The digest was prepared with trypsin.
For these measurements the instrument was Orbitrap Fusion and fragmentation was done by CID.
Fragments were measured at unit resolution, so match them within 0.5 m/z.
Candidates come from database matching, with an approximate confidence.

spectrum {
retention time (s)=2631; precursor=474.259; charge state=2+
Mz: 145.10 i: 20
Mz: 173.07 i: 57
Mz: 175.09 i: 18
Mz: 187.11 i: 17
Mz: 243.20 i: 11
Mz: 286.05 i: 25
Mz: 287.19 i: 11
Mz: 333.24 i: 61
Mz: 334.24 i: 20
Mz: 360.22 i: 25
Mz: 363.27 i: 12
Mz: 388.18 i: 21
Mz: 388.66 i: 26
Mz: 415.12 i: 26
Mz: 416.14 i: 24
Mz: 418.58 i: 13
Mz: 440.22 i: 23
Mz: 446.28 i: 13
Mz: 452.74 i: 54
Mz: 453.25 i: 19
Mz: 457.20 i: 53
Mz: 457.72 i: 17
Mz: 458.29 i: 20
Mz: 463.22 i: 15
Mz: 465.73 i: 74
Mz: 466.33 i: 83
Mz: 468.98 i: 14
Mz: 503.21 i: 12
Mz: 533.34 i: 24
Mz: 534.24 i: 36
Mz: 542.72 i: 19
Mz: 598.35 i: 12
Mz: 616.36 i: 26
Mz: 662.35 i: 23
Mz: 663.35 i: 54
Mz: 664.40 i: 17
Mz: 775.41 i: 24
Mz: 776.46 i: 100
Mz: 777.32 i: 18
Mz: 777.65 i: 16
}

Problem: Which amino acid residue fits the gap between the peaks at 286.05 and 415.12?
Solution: Subtraction gives 129.07, which matches the residue mass of glutamate (E) (129.04).

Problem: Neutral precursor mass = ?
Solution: The neutral mass is 946.503 Da, from (m/z − 1.00728) × 2.

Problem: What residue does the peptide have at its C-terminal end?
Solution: R (arginine).

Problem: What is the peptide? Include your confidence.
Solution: TALESLGTR
Assignment confidence: 99%
Alternatives: none

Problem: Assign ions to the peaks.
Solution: [(145.10, "a2+"), (173.07, "b2+"), (175.09, "y1+"), (286.05, "b3+"), (333.24, "y3+"), (388.18, "y7++"), (415.12, "b4+"), (446.28, "y4+"), (533.34, "y5+"), (662.35, "y6+"), (775.41, "y7+")]

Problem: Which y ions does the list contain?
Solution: y1, y3, y4, y5, y6 and y7.

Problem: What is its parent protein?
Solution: Elongation factor Ts, mitochondrial (AB1Y20_003886, A0AB34J8J9), residues 231 to 239.

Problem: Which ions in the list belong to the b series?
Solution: b2, b3 and b4.